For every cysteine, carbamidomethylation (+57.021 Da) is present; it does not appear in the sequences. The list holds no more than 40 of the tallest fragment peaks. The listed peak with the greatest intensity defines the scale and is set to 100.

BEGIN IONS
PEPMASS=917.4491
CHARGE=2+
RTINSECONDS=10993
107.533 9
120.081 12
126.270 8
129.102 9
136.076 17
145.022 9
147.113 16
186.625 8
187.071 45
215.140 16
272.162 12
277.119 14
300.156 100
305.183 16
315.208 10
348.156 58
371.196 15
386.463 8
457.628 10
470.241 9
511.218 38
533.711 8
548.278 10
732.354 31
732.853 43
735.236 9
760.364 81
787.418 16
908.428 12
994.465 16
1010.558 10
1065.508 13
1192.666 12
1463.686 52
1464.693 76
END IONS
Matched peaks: immonium F 120.081, y1-H2O 129.102, y1 147.113, b2 187.071, a3 272.162, b3 300.156, y3 305.183, b4 371.196, int. PGPFA 470.241, y5 548.278, y14^2+ 732.354, y14^2+ 13C 732.853, y7 760.364, y9 994.465, y10 1065.508, y14 1463.686, y14 13C 1464.693
Suggested sequence: DALAPGPFASFPN(+0.98)GWTGK
Reliability: 99%
PTMs: deamidation on N13
Elemental formula: C86H120N20O25
Error: +5.6 ppm
Cleavages seen: 9 of 17
Protein: Histone-lysine N-methyltransferase 2B (KMT2B, Q9UMN6)
Protein's organism: Homo sapiens
Residues the ladder does not order: D1-A2, P5-F8, S10-F11, P12-N13, G14-W15, T16-G17

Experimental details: Derived from Homo sapiens. Digested with trypsin. The data were collected using HCD fragmentation.